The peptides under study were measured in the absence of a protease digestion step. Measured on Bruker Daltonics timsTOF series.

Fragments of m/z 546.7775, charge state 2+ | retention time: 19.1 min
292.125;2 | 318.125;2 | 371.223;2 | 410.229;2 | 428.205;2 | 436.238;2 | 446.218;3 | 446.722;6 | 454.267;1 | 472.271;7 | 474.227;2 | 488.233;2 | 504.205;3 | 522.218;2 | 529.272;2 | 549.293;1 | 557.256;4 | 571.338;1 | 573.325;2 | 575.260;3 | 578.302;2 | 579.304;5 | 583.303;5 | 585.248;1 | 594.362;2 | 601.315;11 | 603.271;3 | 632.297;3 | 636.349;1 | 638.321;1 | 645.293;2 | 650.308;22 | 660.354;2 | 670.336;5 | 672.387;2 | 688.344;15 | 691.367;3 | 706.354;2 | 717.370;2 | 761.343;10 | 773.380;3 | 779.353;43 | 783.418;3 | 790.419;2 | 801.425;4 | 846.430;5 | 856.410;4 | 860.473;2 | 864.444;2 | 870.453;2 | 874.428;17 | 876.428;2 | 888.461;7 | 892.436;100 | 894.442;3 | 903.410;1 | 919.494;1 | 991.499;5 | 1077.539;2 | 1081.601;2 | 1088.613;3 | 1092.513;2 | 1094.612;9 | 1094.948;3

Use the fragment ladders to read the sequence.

Precursor at m/z 546.7775 and 2+, hence neutral mass 1091.540 Da.

The y ions, taken from the C-terminus, build up from water plus a proton (19.018):
y2 292.125: +273.107 = maybe S + W; order not shown
y4 522.218: +230.093 = maybe E + T, or M + V; order not shown
y5 650.308: +128.090 = K
y6 779.353: +129.045 = E
y7 892.436: +113.083 = L/I
y8 991.499: +99.063 = V
From the last y ion up to MH+: 101.05 = T

b series, N-terminal end first, starting from the mass of a proton (1.007):
b? 571.338: +570.331 = unidentified residues
b? 672.387: +101.049 = T
b? 801.425: +129.038 = E
b? 888.461: +87.036 = S
Last b ion to MH+ minus water: 186.08 = W

Record: peptide TVIEKTESW, matched; mass 1091.550 Da, calculated. Note that the steps do not separate L from I.

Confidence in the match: 0.99
Explained peaks: 292.125 = y2; 522.218 = y4; 650.308 = y5; 779.353 = y6; 892.436 = y7; 446.722 = y7++; 991.499 = y8; 571.338 = b5; 672.387 = b6; 801.425 = b7; 888.461 = b8; 504.205 = y4-H2O; 632.297 = y5-H2O; 761.343 = y6-H2O; 874.428 = y7-H2O; 783.418 = b7-H2O; 870.453 = b8-H2O; 860.473 = a8; 318.125 = internal-TES; 371.223 = internal-IEK; 446.218 = internal-KTES; 472.271 = internal-IEKT; 488.233 = internal-EKTE